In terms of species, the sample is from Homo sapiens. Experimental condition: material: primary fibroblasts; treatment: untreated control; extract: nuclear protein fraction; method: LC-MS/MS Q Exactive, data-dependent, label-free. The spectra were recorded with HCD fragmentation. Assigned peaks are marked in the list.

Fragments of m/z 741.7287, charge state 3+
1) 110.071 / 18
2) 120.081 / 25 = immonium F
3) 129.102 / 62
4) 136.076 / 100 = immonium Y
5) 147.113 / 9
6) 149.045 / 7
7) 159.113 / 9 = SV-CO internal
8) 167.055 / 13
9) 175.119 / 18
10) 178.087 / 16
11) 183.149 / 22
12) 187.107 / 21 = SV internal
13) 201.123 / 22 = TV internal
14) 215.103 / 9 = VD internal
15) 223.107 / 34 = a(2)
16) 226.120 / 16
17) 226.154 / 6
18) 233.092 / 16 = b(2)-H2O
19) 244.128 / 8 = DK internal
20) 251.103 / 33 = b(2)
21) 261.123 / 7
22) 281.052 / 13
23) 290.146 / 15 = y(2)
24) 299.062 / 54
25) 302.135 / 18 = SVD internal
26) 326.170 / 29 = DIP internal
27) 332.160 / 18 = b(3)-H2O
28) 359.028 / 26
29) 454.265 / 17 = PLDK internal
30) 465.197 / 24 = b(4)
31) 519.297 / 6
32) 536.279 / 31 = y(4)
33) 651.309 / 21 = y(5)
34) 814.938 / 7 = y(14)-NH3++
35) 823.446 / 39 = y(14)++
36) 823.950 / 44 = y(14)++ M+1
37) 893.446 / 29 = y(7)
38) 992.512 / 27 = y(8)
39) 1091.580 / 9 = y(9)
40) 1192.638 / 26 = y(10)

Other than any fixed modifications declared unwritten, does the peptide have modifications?
No.

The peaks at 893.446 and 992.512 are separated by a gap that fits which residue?
A residue mass of 99.068, that of valine (V), matches the observed gap of 99.066.

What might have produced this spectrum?
1. YSVDIPLDKTVVNKDVFRD, 99%

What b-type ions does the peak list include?
b2 and b4.

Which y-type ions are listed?
y2, y4, y5, y7, y8, y9, y10 and y14.